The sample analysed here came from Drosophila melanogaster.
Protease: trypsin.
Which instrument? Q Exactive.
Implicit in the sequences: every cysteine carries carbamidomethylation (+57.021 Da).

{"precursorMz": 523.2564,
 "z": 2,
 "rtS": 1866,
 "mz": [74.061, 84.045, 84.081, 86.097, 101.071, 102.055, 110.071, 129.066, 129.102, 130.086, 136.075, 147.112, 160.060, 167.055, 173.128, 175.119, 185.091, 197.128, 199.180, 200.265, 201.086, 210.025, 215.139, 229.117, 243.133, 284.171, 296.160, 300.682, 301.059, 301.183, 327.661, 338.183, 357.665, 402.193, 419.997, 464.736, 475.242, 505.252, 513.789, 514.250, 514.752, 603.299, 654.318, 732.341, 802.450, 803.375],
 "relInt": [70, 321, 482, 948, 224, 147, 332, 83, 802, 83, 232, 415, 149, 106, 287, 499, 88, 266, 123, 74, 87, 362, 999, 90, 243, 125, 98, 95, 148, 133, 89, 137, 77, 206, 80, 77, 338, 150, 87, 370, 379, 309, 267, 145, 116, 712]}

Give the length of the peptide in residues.
The peptide has 8 residues.

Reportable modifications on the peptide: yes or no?
Modifications to report: none.

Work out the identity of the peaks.
175.119 → y1
338.183 → y2
475.242 → y3
603.299 → y4
732.341 → y5
803.375 → y6
402.193 → y6^2
243.133 → b2
357.665 → y5-H2O^2
296.160 → b3-H2O
102.055 → a1
215.139 → a2
514.250 → p-H2O^2
201.086 → internal AE
84.045 → immonium E-H2O
86.097 → immonium L/I
101.071 → immonium Q
110.071 → immonium H
136.075 → immonium Y
514.752 → p-H2O^2 iso1

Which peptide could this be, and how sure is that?
1) EIAEQHYR	0.99

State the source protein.
Myosin-VIIa (ck, Q9V3Z6), residues 882 to 889.

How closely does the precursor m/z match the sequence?
Compared with the calculated m/z (523.2567), the error amounts to -0.6 ppm.